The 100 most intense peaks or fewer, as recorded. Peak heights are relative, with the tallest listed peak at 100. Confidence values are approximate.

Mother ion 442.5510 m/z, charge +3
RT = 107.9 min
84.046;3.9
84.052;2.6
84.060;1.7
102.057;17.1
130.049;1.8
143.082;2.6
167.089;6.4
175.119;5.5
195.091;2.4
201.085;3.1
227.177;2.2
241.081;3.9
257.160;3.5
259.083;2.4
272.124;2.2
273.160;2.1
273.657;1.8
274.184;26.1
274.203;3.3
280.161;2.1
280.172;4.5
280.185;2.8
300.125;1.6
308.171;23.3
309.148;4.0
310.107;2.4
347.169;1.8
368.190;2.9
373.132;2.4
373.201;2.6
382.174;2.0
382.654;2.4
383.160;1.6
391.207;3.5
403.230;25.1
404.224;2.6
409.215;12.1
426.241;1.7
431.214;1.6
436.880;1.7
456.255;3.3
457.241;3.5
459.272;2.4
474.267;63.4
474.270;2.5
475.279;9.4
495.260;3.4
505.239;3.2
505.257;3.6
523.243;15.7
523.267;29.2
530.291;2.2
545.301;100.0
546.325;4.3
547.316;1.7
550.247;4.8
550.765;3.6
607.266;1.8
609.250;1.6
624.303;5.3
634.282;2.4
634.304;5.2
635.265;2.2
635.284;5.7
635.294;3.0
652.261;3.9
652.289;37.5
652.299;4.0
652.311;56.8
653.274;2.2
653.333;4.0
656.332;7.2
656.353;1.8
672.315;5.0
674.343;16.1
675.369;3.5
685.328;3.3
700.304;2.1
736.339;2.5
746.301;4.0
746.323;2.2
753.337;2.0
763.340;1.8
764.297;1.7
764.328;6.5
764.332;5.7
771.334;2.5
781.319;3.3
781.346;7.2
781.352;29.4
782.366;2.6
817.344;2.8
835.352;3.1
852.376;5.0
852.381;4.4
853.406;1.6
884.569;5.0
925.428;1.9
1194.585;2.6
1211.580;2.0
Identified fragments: 175.119 y_1; 274.184 y_2; 403.230 y_3; 474.267 y_4; 545.301 y_5; 273.160 y_5²⁺; 674.343 y_6; 195.091 b_1; 308.171 b_2; 409.215 b_3; 523.267 b_4; 652.299 b_5; 781.346 b_6; 852.381 b_7; 257.160 y_2-NH3; 456.255 y_4-H2O; 457.241 y_4-NH3; 656.332 y_6-H2O; 391.207 b_3-H2O; 505.257 b_4-H2O; 634.304 b_5-H2O; 635.284 b_5-NH3; 763.340 b_6-H2O; 764.328 b_6-NH3; 382.174 b_6-H2O²⁺; 835.352 b_7-NH3; 167.089 a_1; 280.172 a_2; 436.880 parent-NH3³⁺; 143.082 AA internal; 201.085 EA internal; 272.124 EAA internal; 373.132 NEE internal
Proposed sequence: [Carbamidomethyl]-HLTNEEAAEVR
Certainty: tentative, 60%
Other candidates: H[Carbamidomethyl]LTNEEAAEVR - speculative, 25%
Positional isomers that this scan does not fully resolve.
Precursor neutral mass: 1324.631 Da

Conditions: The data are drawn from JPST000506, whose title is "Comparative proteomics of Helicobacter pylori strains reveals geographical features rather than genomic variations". Recorded for this sample: organism: Helicobacter pylori. Cleavage enzyme: trypsin.